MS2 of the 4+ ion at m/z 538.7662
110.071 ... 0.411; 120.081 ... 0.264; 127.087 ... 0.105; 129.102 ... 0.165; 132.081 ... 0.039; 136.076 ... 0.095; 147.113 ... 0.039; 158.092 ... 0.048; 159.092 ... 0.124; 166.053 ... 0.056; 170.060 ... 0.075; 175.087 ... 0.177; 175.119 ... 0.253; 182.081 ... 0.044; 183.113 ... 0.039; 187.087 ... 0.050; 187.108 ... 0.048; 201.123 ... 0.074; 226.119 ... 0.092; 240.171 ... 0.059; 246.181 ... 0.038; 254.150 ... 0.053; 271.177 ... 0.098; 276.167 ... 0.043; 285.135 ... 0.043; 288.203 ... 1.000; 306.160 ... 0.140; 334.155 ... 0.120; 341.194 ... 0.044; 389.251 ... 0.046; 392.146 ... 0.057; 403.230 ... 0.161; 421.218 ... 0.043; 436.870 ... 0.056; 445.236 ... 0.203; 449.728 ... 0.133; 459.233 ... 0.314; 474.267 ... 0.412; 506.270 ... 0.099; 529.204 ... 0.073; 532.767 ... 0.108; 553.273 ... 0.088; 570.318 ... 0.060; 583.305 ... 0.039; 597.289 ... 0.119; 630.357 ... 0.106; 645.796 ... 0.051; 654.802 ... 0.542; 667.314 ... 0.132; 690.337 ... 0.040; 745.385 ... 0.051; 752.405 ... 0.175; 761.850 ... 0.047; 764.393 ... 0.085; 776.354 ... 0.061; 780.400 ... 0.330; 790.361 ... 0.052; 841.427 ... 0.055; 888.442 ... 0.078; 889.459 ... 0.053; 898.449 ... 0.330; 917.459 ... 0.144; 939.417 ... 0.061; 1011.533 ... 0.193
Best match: PSRPDNIHFEDVDGVADIR - almost certain, 99%
Mods: none; Formula: C92H142N28O32; Error: +0.6 ppm; Matched intensity: 63%; From protein: Tyrosinase copper-binding domain-containing protein (O3P69_015327, A0AAW0T520); Location: 286-304; Peptide ends: one end was not made by the enzyme; Residues the ladder does not order: P1-R3, P4-D5
Peak identities: 110.071 = imm H, 120.081 = imm F, 158.092 = y1-17, 175.119 = y1, 271.177 = y2-17, 285.135 = internal HF, 288.203 = y2, 341.194 = b3, 392.146 = internal FED, 403.230 = y3, 421.218 = b4-17, 436.870 = b11^3, 459.233 = b8^2, 474.267 = y4, 529.204 = internal HFED, 532.767 = b9^2, 553.273 = b5, 597.289 = b10^2, 630.357 = y6, 645.796 = b11-18^2, 654.802 = b11^2, 667.314 = b6, 745.385 = y7, 752.405 = a7, 761.850 = b13^2, 780.400 = b7, 790.361 = b14^2, 889.459 = a8, 917.459 = b8

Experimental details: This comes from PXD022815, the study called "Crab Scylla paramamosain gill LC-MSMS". The sample material stems from Scylla paramamosain. The enzyme used for digestion was trypsin. Acquired on Orbitrap Fusion Lumos with HCD.